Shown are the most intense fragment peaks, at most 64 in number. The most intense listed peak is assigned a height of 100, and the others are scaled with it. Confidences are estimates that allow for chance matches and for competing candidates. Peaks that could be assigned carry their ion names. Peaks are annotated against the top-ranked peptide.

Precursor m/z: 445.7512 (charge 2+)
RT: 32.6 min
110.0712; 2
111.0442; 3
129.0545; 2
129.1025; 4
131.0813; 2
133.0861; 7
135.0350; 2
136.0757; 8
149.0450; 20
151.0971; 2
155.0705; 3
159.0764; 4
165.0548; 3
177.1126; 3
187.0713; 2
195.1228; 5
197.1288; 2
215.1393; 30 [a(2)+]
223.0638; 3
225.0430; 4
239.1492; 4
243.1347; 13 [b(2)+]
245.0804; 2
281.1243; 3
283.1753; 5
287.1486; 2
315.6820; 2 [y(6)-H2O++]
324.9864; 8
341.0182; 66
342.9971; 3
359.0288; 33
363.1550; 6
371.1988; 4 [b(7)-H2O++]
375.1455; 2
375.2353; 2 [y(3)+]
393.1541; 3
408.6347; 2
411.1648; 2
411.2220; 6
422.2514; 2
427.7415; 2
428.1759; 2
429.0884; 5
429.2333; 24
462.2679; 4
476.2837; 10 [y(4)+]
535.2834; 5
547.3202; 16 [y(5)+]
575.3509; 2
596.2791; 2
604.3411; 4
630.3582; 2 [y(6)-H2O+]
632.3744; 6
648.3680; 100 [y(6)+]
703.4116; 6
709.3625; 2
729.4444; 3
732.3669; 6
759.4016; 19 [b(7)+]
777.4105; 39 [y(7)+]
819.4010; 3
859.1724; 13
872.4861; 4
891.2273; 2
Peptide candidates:
* IETATRSI (confidence 0.99)
PTMs: none; Chemical formula: C37H67N11O14; Mass error: +1.1 ppm; Explained intensity: 42%; Source protein: Kinesin-like protein KIF20B (KIF20B, Q96Q89); Residues: 968-975; Taxon: Homo sapiens; Neutral mass: 889.488 Da; Residues the ladder does not order: R6-S7

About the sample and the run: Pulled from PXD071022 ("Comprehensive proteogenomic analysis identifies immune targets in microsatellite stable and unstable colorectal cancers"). Organism: Homo sapiens. Recorded for this sample: material: primary tumor tissue (large intestine); clinical group: mucinous adenocarcinoma; extract: HLA class I peptides (W6/32 immunoprecipitation). These peptides were analyzed without prior protease digestion. For these measurements the instrument was Orbitrap Ascend.